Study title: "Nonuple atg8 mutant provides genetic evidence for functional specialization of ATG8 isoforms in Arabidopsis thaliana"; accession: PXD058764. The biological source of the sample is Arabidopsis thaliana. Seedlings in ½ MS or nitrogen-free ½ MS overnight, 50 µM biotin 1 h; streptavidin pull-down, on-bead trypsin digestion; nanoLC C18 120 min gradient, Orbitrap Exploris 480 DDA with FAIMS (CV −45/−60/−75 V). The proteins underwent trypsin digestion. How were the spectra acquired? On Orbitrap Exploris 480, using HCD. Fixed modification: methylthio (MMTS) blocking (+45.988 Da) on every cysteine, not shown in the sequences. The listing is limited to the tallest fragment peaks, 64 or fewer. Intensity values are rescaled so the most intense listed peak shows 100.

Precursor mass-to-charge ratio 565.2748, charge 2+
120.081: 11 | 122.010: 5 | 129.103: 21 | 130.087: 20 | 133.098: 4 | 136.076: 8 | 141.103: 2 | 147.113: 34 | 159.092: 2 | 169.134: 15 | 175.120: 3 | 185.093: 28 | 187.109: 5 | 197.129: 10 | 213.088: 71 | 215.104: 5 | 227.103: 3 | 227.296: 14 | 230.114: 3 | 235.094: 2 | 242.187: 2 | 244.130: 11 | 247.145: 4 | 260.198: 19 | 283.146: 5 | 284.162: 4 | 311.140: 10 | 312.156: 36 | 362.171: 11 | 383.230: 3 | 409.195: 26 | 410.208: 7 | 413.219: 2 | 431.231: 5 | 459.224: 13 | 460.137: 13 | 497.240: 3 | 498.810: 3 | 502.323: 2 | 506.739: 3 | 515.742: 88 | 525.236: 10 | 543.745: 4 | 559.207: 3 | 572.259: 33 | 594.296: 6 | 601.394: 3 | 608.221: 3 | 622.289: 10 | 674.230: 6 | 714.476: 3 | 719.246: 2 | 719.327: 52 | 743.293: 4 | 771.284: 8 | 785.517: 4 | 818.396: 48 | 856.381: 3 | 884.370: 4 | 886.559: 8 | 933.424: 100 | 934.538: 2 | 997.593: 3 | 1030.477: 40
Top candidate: VPDVFYCLK (99%)
Modifications: only the fixed ones
Explained intensity: 86%
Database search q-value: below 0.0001
Peak annotations:
- F immonium, 120.081
- y1-H2O, 129.103
- y1-NH3, 130.087
- Y immonium, 136.076
- y1, 147.113
- a2, 169.134
- int PD-CO, 185.093
- int DV-CO, 187.109
- b2, 197.129
- int PD, 213.088
- int DV, 215.104
- y2-H2O, 242.187
- int VF, 247.145
- y2, 260.198
- int FY-CO, 283.146
- a3, 284.162
- int FY, 311.140
- b3, 312.156
- int DVF, 362.171
- y3, 409.195
- int VFY, 410.208
- int PDVF, 459.224
- int FYC, 460.137
- y8-H2O(2+), 506.739
- y8(2+), 515.742
- int DVFY, 525.236
- int VFYC, 559.207
- y4, 572.259
- int PDVFY, 622.289
- y5, 719.327
- int PDVFYC, 771.284
- y6, 818.396
- y7, 933.424
- y8, 1030.477